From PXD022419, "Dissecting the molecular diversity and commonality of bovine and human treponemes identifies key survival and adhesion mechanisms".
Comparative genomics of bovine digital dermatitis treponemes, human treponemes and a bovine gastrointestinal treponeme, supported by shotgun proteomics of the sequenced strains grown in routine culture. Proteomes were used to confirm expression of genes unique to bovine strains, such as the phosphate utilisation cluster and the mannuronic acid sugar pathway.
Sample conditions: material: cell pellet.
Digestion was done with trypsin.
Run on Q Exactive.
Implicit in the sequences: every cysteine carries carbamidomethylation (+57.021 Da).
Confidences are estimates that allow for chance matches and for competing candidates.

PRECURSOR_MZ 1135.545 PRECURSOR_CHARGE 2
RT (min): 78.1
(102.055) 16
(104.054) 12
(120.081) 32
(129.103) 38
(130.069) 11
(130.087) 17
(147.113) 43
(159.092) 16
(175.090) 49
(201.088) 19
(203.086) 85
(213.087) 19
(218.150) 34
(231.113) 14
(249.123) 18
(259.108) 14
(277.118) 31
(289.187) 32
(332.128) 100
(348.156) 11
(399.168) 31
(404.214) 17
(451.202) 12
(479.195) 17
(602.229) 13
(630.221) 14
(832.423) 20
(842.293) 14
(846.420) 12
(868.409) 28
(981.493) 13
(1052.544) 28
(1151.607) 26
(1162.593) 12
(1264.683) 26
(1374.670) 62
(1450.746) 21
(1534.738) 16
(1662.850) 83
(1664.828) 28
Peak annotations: 332.128 [b3] | 203.086 [b2] | 1662.850 [y17] | 175.090 [a2] | 147.113 [y1] | 129.103 [y1-18] | 218.150 [y2] | 289.187 [y3] | 120.081 [F immonium] | 277.118 [int. EF] | 399.168 [int. PDW] | 1052.544 [y12] | 868.409 [y10] | 1151.607 [y13] | 1264.683 [y14] | 1450.746 [y15] | 201.088 [int. AE] | 213.087 [int. PD] | 249.123 [int. EF-28] | 479.195 [b4] | 130.087 [y1-17] | 102.055 [E immonium] | 159.092 [W immonium] | 259.108 [int. EF-18] | 981.493 [y11] | 451.202 [a4] | 104.054 [M immonium] | 348.156 [int. AEF]
Suggested sequence: MAEFEPDWIVAIGGGSALDAAK + a sodium ion in place of a proton (+21.982 Da) (site open)
How sure: 90%
Neutral mass: 2269.075 Da